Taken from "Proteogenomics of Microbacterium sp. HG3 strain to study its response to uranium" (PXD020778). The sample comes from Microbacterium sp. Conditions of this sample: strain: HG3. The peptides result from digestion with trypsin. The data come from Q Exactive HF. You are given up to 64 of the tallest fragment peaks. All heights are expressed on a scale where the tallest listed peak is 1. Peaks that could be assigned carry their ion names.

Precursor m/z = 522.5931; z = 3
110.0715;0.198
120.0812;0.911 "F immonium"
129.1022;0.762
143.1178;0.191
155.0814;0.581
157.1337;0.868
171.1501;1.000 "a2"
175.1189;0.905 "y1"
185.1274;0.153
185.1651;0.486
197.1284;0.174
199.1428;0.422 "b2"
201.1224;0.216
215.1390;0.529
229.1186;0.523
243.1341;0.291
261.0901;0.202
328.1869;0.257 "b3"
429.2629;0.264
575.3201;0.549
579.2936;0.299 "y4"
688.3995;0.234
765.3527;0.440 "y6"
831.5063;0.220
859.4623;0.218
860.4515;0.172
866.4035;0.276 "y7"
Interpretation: VVEMLQTGEFQER
Est. probability: 99%
Mass error: +1.2 ppm
Bond coverage: 6 of 12
Source protein: ornithine aminotransferase (rocD, A0AAJ5VAC7)
Position in protein: 300-312
Precursor neutral mass: 1564.757 Da
Order not shown by the fragments: M4-Q6, G8-E9, F10-E12